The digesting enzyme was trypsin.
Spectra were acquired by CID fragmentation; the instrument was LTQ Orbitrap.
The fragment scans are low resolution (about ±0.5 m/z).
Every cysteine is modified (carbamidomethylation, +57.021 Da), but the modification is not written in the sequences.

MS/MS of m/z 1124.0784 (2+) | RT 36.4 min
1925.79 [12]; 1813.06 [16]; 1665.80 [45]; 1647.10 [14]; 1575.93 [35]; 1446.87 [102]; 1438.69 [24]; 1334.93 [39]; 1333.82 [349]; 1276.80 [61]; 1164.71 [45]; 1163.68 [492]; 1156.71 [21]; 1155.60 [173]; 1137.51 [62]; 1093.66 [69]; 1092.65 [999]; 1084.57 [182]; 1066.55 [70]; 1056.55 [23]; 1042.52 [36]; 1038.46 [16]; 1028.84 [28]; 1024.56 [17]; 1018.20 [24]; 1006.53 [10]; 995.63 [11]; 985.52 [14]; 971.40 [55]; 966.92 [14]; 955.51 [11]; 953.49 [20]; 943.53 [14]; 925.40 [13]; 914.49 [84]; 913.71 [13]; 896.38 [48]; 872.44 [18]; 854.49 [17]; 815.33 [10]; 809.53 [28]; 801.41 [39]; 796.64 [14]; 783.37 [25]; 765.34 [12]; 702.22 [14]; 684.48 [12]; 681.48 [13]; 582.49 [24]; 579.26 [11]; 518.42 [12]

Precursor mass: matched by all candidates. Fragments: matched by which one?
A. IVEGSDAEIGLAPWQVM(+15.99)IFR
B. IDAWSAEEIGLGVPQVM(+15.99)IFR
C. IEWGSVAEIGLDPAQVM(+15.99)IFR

A; IVEGSDAEIGLAPWQVM(+15.99)IFR. Looking at matched b and y ions, we get 23 for A, 7 for B and 13 for C.

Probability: 0.99
Fragment assignments:
582.49 → y(4)
681.48 → y(5)
809.53 → y(6)
995.63 → y(7)
1092.65 → y(8)
1163.68 → y(9)
1276.80 → y(10)
1333.82 → y(11)
1446.87 → y(12)
1575.93 → y(13)
1018.20 → y(18)^2+
801.41 → b(8)
914.49 → b(9)
971.40 → b(10)
1084.57 → b(11)
1155.60 → b(12)
1438.69 → b(14)
1665.80 → b(16)
783.37 → b(8)-H2O
896.38 → b(9)-H2O
953.49 → b(10)-H2O
1066.55 → b(11)-H2O
1137.51 → b(12)-H2O
1056.55 → a(11)
1093.66 → y(8) isotope
1156.71 → b(12) isotope
1164.71 → y(9) isotope
1334.93 → y(11) isotope